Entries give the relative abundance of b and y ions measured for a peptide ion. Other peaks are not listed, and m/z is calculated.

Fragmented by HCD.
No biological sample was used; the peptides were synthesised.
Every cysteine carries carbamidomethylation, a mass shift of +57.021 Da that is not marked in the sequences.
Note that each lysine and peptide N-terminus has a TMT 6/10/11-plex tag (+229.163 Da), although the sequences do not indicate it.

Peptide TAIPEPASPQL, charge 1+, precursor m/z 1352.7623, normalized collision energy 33
<peaks>
    260.16; 2 [y2+]
    331.22; 9 [b1+]
    357.21; 29 [y3+]
    402.26; 57 [b2+]
    444.25; 8 [y4+]
    515.34; 100 [b3+]
    612.34; 24 [y6+]
    741.43; 29 [b5+]
    838.43; 16 [y8+]
    909.52; 8 [b7+]
    951.51; 2 [y9+]
    996.56; 11 [b8+]
    1221.67; 2 [b10+]
</peaks>

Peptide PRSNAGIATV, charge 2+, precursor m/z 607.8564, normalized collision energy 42
<peaks>
    118.09; 25 [y1+]
    219.13; 90 [y2+]
    290.17; 3 [y3+]
    378.22; 10 [b5++]
    406.73; 100 [b6++]
    463.27; 83 [b7++]
    498.79; 88 [b8++]
    549.32; 45 [b9++]
    570.36; 7 [b3+]
    684.40; 8 [b4+]
    755.44; 5 [b5+]
    812.46; 50 [b6+]
    925.54; 23 [b7+]
    996.58; 17 [b8+]
</peaks>

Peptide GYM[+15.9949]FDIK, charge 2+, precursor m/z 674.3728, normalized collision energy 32
<peaks>
    287.19; 13 [b1+]
    376.28; 44 [y1+]
    450.26; 16 [b2+]
    489.36; 100 [y2+]
    597.29; 6 [b3+]
    604.39; 10 [y3+]
    744.36; 2 [b4+]
    751.46; 9 [y4+]
    859.39; 23 [b5+]
    898.49; 3 [y5+]
    972.47; 3 [b6+]
    1061.55; 2 [y6+]
</peaks>

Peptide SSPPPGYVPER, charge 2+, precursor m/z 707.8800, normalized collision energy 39
<peaks>
    175.12; 75 [y1+]
    304.16; 3 [y2+]
    317.20; 73 [b1+]
    401.21; 38 [y3+]
    404.23; 100 [b2+]
    409.21; 4 [y7++]
    457.74; 11 [y8++]
    500.28; 7 [y4+]
    501.29; 10 [b3+]
    598.34; 2 [b4+]
    663.35; 3 [y5+]
    720.37; 4 [y6+]
    752.41; 19 [b6+]
    817.42; 14 [y7+]
    914.47; 15 [y8+]
    915.48; 52 [b7+]
    1011.53; 22 [y9+]
    1014.55; 12 [b8+]
    1098.56; 6 [y10+]
</peaks>

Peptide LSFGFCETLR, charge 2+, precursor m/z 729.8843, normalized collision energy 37
<peaks>
    175.12; 100 [y1+]
    288.20; 15 [y2+]
    343.25; 62 [b1+]
    389.25; 38 [y3+]
    430.29; 41 [b2+]
    518.29; 8 [y4+]
    577.35; 19 [b3+]
    634.38; 56 [b4+]
    678.32; 7 [y5+]
    781.44; 56 [b5+]
    825.39; 7 [y6+]
    882.41; 22 [y7+]
    941.48; 24 [b6+]
    1029.48; 21 [y8+]
    1070.52; 32 [b7+]
    1116.51; 68 [y9+]
    1171.57; 16 [b8+]
</peaks>

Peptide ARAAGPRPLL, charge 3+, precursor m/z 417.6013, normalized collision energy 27
<peaks>
    132.10; 94 [y1+]
    229.16; 100 [b2++]
    245.19; 11 [y2+]
    264.68; 28 [b3++]
    300.19; 11 [b4++]
    301.21; 11 [b1+]
    326.71; 11 [y6++]
    328.71; 56 [b5++]
    342.24; 28 [y3+]
    377.23; 11 [b6++]
    455.28; 72 [b7++]
    595.39; 56 [y5+]
    652.41; 72 [y6+]
    723.45; 33 [y7+]
    794.49; 28 [y8+]
</peaks>

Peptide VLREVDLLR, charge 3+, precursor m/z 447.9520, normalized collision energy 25
<peaks>
    175.12; 31 [y1+]
    288.20; 3 [y2+]
    299.72; 15 [b3++]
    308.19; 2 [y5++]
    329.24; 5 [b1+]
    364.24; 7 [b4++]
    401.29; 44 [y3+]
    413.77; 4 [b5++]
    450.77; 1 [y7++]
    471.28; 100 [b6++]
    507.31; 3 [y8++]
    516.31; 21 [y4+]
    527.83; 36 [b7++]
    584.37; 54 [b8++]
    615.38; 9 [y5+]
    744.43; 11 [y6+]
    1054.65; 3 [b7+]
</peaks>

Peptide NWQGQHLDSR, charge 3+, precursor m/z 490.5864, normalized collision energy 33
<peaks>
    175.12; 45 [y1+]
    262.15; 100 [y2+]
    314.16; 33 [y5++]
    344.21; 16 [b1+]
    377.18; 21 [y3+]
    490.75; 39 [b6++]
    530.29; 19 [b2+]
    604.80; 41 [b8++]
    627.32; 37 [y5+]
    648.32; 19 [b9++]
    658.35; 25 [b3+]
    715.37; 21 [b4+]
    755.38; 4 [y6+]
    812.40; 15 [y7+]
    843.43; 30 [b5+]
</peaks>

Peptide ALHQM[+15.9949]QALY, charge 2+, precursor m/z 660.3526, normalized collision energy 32
<peaks>
    182.08; 2 [y1+]
    295.17; 3 [y2+]
    301.21; 4 [b1+]
    340.21; 30 [b4++]
    413.73; 44 [b5++]
    414.29; 13 [b2+]
    477.76; 100 [b6++]
    513.27; 92 [b7++]
    551.35; 32 [b3+]
    569.82; 8 [b8++]
    679.41; 15 [b4+]
    826.44; 4 [b5+]
    954.50; 1 [b6+]
    1025.54; 1 [b7+]
</peaks>

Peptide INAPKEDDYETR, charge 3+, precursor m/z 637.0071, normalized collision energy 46
<peaks>
    175.12; 61 [y1+]
    276.17; 100 [y2+]
    343.25; 33 [b1+]
    405.21; 5 [y3+]
    457.30; 60 [b2+]
    491.83; 7 [b5++]
    528.33; 30 [b3+]
    556.35; 3 [b6++]
    568.27; 77 [y4+]
    613.86; 10 [b7++]
    625.39; 3 [b4+]
    671.37; 40 [b8++]
    683.30; 39 [y5+]
    691.34; 6 [y9++]
    726.86; 2 [y10++]
    752.91; 1 [b9++]
    783.88; 3 [y11++]
    798.33; 11 [y6+]
    867.95; 1 [b11++]
    927.37; 6 [y7+]
    1381.68; 4 [y9+]
</peaks>

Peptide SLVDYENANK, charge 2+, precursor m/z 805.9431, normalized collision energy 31
<peaks>
    317.20; 48 [b1+]
    376.28; 36 [y1+]
    430.29; 52 [b2+]
    490.32; 25 [y2+]
    529.35; 31 [b3+]
    561.36; 19 [y3+]
    644.38; 100 [b4+]
    675.40; 24 [y4+]
    804.44; 18 [y5+]
    807.45; 17 [b5+]
    936.49; 23 [b6+]
    967.50; 42 [y6+]
    1050.53; 18 [b7+]
    1082.53; 24 [y7+]
    1121.57; 9 [b8+]
    1181.60; 10 [y8+]
    1235.61; 6 [b9+]
    1294.68; 9 [y9+]
</peaks>

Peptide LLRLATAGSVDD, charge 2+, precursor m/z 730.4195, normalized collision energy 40
<peaks>
    134.04; 23 [y1+]
    249.07; 50 [y2+]
    343.25; 43 [b1+]
    348.14; 7 [y3+]
    449.31; 13 [b6++]
    456.34; 17 [b2+]
    484.83; 20 [b7++]
    513.34; 38 [b8++]
    556.85; 100 [b9++]
    606.39; 19 [b10++]
    612.44; 10 [b3+]
    663.90; 82 [b11++]
    796.56; 8 [b5+]
    897.61; 8 [b6+]
    968.65; 7 [b7+]
    1025.67; 13 [b8+]
    1112.70; 21 [b9+]
    1117.58; 10 [y11+]
</peaks>